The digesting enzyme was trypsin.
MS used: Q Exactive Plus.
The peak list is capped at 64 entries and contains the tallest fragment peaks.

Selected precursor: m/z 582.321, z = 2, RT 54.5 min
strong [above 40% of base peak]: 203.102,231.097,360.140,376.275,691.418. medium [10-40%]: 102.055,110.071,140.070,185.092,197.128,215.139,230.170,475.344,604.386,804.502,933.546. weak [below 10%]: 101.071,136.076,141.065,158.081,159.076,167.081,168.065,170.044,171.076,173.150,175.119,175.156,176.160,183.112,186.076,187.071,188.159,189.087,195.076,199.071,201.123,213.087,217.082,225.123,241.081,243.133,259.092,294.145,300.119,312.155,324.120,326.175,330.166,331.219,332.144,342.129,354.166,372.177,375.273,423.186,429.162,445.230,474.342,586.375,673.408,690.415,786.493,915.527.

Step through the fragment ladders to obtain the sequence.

For the precursor at m/z 582.321 in charge state 2+, the neutral mass is 1162.627 Da.

From the C-terminus, the y series, with water plus one proton (19.018) as its origin:
y1 376.275: +357.257 = K(+229.16)
y2 475.344: +99.069 = V
y3 604.386: +129.042 = E
y4 691.418: +87.032 = S
y5 804.502: +113.084 = L/I
y6 933.546: +129.044 = E
What is left from the last y ion to MH+: 230.09 = a gap consistent with E + T

Reading from the N-terminal end, the b series starts at a proton (1.007):
b2 231.097: +230.090 = a gap consistent with E + T, or M + V
b3 360.140: +129.043 = E

Combined: [gap 230.090]ELSEVK(tmt). These steps give only the mass of each gap. I and L are not distinguished.

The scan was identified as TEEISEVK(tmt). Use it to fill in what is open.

TE accounts for the 230.090 gap (calc. 230.090).
Its calculated mass is 1162.628 Da, and the precursor gives 1162.627.

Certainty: 99%
Ion assignments: 102.055 -> imm(E); 183.112 -> int(IS-18); 189.087 -> int(SE-28); 199.071 -> int(SE-18); 201.123 -> int(IS); 203.102 -> a(2); 213.087 -> b(2)-18; 215.139 -> int(EI-28); 217.082 -> int(SE); 225.123 -> int(EI-18); 230.170 -> cleaved tag; 231.097 -> b(2); 241.081 -> int(EE-18); 243.133 -> int(EI); 259.092 -> int(EE); 312.155 -> int(EIS-18); 330.166 -> int(EIS); 332.144 -> a(3); 342.129 -> b(3)-18; 354.166 -> int(EEI-18); 360.140 -> b(3); 372.177 -> int(EEI); 376.275 -> y(1); 475.344 -> y(2); 586.375 -> y(3)-18; 604.386 -> y(3); 673.408 -> y(4)-18; 691.418 -> y(4); 786.493 -> y(5)-18; 804.502 -> y(5); 915.527 -> y(6)-18; 933.546 -> y(6)